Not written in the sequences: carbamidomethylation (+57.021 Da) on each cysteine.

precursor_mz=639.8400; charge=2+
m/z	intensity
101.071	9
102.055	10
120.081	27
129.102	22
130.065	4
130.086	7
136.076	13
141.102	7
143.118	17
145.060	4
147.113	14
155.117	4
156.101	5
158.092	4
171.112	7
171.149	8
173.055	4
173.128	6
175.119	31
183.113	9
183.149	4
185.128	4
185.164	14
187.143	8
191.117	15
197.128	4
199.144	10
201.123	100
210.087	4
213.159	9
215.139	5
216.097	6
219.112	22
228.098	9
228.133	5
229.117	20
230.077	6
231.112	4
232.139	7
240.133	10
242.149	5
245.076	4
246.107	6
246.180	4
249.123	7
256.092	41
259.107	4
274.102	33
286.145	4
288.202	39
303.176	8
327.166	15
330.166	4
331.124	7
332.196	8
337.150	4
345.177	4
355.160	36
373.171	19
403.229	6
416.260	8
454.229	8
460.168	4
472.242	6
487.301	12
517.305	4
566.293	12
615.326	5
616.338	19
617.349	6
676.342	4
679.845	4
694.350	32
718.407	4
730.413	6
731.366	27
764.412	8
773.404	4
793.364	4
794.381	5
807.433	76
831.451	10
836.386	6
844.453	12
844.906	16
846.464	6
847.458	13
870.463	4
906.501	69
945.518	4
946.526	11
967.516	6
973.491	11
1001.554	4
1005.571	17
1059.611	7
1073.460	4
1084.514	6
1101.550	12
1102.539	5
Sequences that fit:
#1 DGTVVLQYDLR (99%)
Modifications: none; Formula: C56H91N15O19; Calculated mass: 1277.6616 Da; Precursor mass error: +3.0 ppm; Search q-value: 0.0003; Measured neutral mass: 1277.665 Da; Order not shown by the fragments: D1-G2
Peak annotations: y1 +R = 175.119, y2 +L = 288.202, y3 +D = 403.229, y4 +Y = 566.293, y5 +Q = 694.350, y6 +L = 807.433, y7 +V = 906.501, y8 +V = 1005.571, b2 +DG = 173.055, b3 +T = 274.102, b4 +V = 373.171, b5 +V = 472.242, y1-NH3 = 158.092, y5-H2O = 676.342, b3-H2O = 256.092, b4-H2O = 355.160, b5-H2O = 454.229, a2 = 145.060, a3 = 246.107, a4 = 345.177, immonium Q = 101.071, immonium Y = 136.076
Likely co-fragmented peptide: DITNDEKQELDEALQR (3+, m/z 639.64): b2 = 229.117, y2 = 303.176, b3 = 330.166, y3 = 416.260, y4 = 487.301, y5 = 616.338, y6 = 731.366, y7 = 844.453, y8 = 973.491, y9 = 1101.550

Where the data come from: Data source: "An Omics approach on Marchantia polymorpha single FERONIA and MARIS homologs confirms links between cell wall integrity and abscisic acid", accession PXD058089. In terms of species, the sample is from Marchantia polymorpha. The enzyme used for digestion was trypsin. The peptide ions were fragmented by HCD; the mass spectrometer was Q Exactive Plus.